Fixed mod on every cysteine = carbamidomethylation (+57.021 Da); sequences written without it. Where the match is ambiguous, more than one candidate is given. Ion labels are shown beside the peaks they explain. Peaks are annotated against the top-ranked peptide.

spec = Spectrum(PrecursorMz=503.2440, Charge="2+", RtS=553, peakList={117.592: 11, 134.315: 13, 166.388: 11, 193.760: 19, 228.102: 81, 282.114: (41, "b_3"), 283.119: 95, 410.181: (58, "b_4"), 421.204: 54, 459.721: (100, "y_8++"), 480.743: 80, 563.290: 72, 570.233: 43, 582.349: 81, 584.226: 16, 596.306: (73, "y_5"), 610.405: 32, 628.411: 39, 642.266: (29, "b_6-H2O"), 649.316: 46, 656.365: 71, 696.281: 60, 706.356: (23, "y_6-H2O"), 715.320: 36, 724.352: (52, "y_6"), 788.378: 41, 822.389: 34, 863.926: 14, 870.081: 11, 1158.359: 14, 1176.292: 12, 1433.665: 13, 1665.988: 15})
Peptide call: SGHQYSAQK
Confidence: probable, 85%
Formula: C42H64N14O15
Theoretical neutral mass: 1004.4676 Da
Error: +5.9 ppm
Protein: Acetyl-CoA decarbonylase/synthase complex subunit beta (NEF87_001879, A0ABY6HQ08)
Residues: 9-17
Observed mass: 1004.473 Da

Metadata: Organism of origin: Candidatus Lokiarchaeum ossiferum. Sample conditions: material: formaldehyde-crosslinked cell lysate; treatment: IgG beads (control); extract: immunoprecipitation, on-bead digest. Digestion enzyme: trypsin. Instrument used: timsTOF HT.